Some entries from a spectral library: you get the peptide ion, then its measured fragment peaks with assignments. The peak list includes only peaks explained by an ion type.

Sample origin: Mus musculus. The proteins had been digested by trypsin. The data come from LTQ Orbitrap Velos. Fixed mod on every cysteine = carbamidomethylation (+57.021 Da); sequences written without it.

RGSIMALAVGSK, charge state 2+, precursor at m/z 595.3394
129.102 33 y1-18
130.087 18 y1-17
143.118 9 int AV-28
147.113 37 y1
171.113 8 int AV
201.124 5 int SI
216.133 10 y2-18
228.135 5 int AVG
234.145 42 y2
273.157 10 y3-18
291.167 79 y3
308.667 9 b6^2+
365.209 23 b7^2+
372.224 4 y4-18
390.236 33 y4
400.726 18 b8^2+
461.273 15 y5
545.286 11 b5
574.362 6 y6
586.334 19 precursor-18^2+
586.832 25 precursor-17^2+
616.325 45 b6
701.415 17 a7
712.386 6 b7-17
729.409 48 b7
772.456 27 a8
783.419 7 b8-17
800.446 100 b8
871.519 52 a9
882.497 3 b9-17
899.515 37 b9
928.546 10 a10
956.540 34 b10
1015.573 17 a11
1043.571 19 b11
Match confidence: confident, 99%

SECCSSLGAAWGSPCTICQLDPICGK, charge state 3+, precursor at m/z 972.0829
129.103 4 y1-18
133.043 13 imm C(cam)
159.092 20 imm W
204.134 17 y2
217.083 8 b2
230.096 6 int PC-28
258.091 14 int PC
258.124 5 int AW
289.097 6 int CQ
321.067 5 int CC
331.141 6 int WGS
341.126 9 int PCT-18
359.138 9 int PCT
364.165 51 y3
371.177 4 int PIC
377.114 7 b3
402.181 4 int ICQ
408.102 4 int CCS
428.198 4 int PICG
472.221 7 int PCTI
477.245 4 y4
517.206 9 int CQLD
545.748 3 y9^2+
574.302 100 y5
689.328 34 y6
781.360 24 y13^2+
802.420 15 y7
806.288 4 b7-18
824.293 4 b7
913.443 5 y8-17
930.463 9 y8
934.333 5 b9-18
1005.375 6 b10-18
1023.389 8 b10
1090.502 36 y9
1203.576 12 y10
1304.635 13 y11
1335.517 5 b13-18
1561.721 19 y13
Match confidence: confident, 99%

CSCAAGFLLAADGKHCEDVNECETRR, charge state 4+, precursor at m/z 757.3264
120.081 20 imm F
129.066 6 int AG
133.043 44 a1
143.082 5 int AA
175.119 16 y1
177.103 7 int GF-28
200.102 6 int AAG
204.080 12 int CA-28
205.097 8 int GF
220.075 35 a2
227.176 5 int LL
230.058 4 b2-18
232.075 11 int CA
248.070 28 b2
261.159 7 int FL
276.135 15 int AGF
303.112 14 int CAA
318.182 19 int GFL
319.107 8 int SCA
347.171 8 int AAGF
360.134 8 int CAAG
389.219 11 int AGFL
390.092 22 b3-18
408.102 31 b3
432.265 7 y3
479.138 10 b4
532.253 21 y8^2+
535.553 8 y12^3+
589.768 4 y9^2+
597.262 9 y14^3+
659.285 5 y16^3+
682.963 18 y17^3+
720.660 21 y18^3+
734.303 11 y11^2+
754.265 6 b7
794.328 4 y12-17^2+
802.831 25 y12^2+
807.371 7 y20^3+
826.385 21 y21^3+
850.063 23 y22^3+
867.352 5 b8
873.746 9 y23^3+
886.876 5 y14-17^2+
895.390 69 y14^2+
952.900 25 y15^2+
979.910 8 y16-17^2+
988.421 59 y16^2+
1014.941 4 y17-18^2+
1015.432 10 y17-17^2+
1015.937 14 y17-17^2+ M+1
1023.940 100 y17^2+
1063.495 6 y8
1071.979 7 y18-17^2+
1072.473 10 y18-17^2+ M+1
1080.482 61 y18^2+
1128.506 5 y19-17^2+
1137.024 29 y19^2+
1210.545 7 y20^2+
1239.074 10 y21^2+
1239.572 21 y21^2+ M+1
1274.580 11 y22^2+
1310.095 4 y23^2+
Match confidence: confident, 99%